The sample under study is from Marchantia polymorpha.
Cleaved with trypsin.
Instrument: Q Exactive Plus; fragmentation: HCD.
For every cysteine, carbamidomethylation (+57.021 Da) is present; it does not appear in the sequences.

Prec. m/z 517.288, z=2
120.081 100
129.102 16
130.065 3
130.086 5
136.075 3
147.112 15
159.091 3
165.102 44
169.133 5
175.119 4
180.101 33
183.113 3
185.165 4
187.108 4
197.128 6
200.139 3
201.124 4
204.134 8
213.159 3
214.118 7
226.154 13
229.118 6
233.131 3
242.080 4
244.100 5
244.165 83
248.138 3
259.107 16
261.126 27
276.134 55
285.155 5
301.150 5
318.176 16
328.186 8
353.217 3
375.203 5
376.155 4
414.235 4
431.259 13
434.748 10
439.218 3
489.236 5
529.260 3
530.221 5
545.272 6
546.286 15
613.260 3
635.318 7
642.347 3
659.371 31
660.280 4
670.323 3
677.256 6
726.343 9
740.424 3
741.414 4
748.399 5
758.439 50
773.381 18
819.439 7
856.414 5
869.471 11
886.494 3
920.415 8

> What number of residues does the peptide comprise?
The peptide has 9 residues.

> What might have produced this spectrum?
FQVLDLNGK 0.99

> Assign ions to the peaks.
147.112 (y1), 204.134 (y2), 318.176 (y3), 431.259 (y4), 546.286 (y5), 659.371 (y6), 758.439 (y7), 886.494 (y8), 276.134 (b2), 375.203 (b3), 129.102 (y1-18), 130.086 (y1-17), 187.108 (y2-17), 301.150 (y3-17), 414.235 (y4-17), 529.260 (y5-17), 642.347 (y6-17), 740.424 (y7-18), 741.414 (y7-17), 869.471 (y8-17), 434.748 (y8-18^2), 259.107 (b2-17), 248.138 (a2), 185.165 (int(VL-28)), 201.124 (int(LD-28)), 213.159 (int(VL)), 229.118 (int(LD)), 285.155 (int(LNG)), 328.186 (int(VLD)), 120.081 (immonium F)
Likely also present: IM(+15.99)LDWDPK, charge 2, m/z 517.26; its peaks: 244.165 (y2), 261.126 (b2), 489.236 (b4), 545.272 (y4), 773.381 (y6), 920.415 (y7)